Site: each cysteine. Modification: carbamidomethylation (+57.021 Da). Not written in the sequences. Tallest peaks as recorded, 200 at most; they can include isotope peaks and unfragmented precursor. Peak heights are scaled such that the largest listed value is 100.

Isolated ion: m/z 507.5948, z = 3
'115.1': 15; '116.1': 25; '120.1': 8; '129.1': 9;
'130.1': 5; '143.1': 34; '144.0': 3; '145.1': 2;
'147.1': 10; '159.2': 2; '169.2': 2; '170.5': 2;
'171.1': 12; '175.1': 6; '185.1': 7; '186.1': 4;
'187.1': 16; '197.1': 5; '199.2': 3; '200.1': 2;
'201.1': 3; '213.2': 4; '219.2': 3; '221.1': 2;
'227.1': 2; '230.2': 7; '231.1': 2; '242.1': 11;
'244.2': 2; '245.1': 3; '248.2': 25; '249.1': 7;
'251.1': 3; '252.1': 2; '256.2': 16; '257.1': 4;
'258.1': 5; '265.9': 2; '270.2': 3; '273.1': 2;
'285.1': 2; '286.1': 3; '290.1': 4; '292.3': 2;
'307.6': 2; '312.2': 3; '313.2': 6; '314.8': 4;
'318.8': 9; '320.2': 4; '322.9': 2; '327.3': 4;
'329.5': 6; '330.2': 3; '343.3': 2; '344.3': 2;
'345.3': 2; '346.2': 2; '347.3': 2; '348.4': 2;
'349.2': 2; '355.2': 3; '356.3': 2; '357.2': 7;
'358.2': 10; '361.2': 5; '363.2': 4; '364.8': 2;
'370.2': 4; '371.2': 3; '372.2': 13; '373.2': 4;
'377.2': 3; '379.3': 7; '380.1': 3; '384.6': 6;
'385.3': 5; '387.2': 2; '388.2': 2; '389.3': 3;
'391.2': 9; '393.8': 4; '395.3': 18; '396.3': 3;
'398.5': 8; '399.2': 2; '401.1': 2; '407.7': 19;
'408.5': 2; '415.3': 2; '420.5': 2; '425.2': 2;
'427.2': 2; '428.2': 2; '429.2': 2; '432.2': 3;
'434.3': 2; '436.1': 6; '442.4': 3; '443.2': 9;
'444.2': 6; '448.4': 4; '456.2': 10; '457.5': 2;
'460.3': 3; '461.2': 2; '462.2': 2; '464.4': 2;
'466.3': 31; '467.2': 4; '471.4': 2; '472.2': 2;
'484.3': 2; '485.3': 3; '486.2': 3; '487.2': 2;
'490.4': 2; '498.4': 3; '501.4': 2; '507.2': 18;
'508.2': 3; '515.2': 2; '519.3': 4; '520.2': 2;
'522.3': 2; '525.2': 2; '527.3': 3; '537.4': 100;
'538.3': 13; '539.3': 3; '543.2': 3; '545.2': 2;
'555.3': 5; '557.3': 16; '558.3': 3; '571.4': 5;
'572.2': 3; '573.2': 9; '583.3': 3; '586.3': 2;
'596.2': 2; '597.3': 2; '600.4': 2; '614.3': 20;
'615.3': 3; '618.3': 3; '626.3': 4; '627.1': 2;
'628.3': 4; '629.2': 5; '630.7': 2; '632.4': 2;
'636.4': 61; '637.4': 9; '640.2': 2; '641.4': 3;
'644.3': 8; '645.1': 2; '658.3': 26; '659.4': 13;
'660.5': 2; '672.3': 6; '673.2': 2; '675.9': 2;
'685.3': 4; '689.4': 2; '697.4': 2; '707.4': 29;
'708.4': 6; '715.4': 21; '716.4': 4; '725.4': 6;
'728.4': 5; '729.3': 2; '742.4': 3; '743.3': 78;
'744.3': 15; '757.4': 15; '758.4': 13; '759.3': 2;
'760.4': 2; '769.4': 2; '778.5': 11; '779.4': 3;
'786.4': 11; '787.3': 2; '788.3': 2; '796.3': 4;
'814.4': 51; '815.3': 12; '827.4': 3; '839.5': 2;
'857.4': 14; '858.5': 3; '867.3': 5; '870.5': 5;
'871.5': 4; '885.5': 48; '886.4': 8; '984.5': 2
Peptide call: AVRDDGEAAVAAFTK (prob. 99%)
Mods: none | Theoretical neutral mass: 1519.7631 Da | Share of listed intensity explained: 49% | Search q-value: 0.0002 | Protein match: Histidinol dehydrogenase (hisD, A0ABU5LTL7) | Neutral mass: 1519.763 Da | Residues the ladder does not order: A1-V2
Annotation:
- 147.1: y1
- 248.2: y2
- 395.3: y3
- 466.3: y4
- 537.4: y5
- 636.4: y6
- 318.8: y6++
- 707.4: y7
- 778.5: y8
- 171.1: b2
- 327.3: b3
- 442.4: b4
- 557.3: b5
- 614.3: b6
- 743.3: b7
- 372.2: b7++
- 814.4: b8
- 407.7: b8++
- 885.5: b9
- 443.2: b9++
- 984.5: b10
- 129.1: y1-H2O
- 143.1: a2
- 120.1: Imm-F
- 396.3: y3 isotope
- 467.2: y4 isotope
- 538.3: y5 isotope
- 558.3: b5 isotope
- 615.3: b6 isotope
- 708.4: y7 isotope
- 744.3: b7 isotope
- 779.4: y8 isotope
- 815.3: b8 isotope
- 886.4: b9 isotope

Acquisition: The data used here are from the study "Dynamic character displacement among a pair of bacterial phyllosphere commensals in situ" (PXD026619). The study's record names Rhizobium sp. Leaf68 and Sphingomonas sp. Leaf257. Proteolytic enzyme: trypsin. Run on Orbitrap Fusion, fragmented with HCD. Fragment masses are of low resolution, good to about 0.5 m/z.